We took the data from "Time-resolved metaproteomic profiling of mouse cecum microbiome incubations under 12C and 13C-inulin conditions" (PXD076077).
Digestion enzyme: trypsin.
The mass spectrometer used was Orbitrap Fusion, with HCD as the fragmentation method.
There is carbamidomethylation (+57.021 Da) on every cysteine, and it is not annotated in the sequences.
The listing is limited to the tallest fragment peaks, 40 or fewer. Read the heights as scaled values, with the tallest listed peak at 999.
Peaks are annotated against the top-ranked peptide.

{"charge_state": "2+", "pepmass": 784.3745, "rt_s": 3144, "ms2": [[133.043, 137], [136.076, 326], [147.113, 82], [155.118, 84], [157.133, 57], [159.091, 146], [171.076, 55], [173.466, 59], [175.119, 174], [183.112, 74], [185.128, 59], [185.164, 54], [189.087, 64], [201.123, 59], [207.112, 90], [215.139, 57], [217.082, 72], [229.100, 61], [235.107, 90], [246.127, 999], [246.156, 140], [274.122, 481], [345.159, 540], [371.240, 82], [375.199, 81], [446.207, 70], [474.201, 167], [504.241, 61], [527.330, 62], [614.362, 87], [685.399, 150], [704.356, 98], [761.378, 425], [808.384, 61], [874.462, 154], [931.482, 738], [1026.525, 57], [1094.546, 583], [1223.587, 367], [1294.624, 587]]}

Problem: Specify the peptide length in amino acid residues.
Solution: 14 residues long.

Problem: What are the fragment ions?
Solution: 175.119 is y1, 246.156 is y2, 375.199 is y3, 504.241 is y4, 704.356 is y6, 761.378 is y7, 874.462 is y8, 931.482 is y9, 1094.546 is y10, 1223.587 is y11, 1294.624 is y12, 274.122 is b2, 345.159 is b3, 474.201 is b4, 133.043 is a1, 246.127 is a2, 446.207 is a4, 157.133 is int(LA-CO), 183.112 is int(SL-H2O), 185.128 is int(LA), 201.123 is int(SL), 136.076 is imm Y

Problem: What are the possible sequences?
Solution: CLAEYGLGSLEEAR 99%

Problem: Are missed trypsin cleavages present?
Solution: There are none.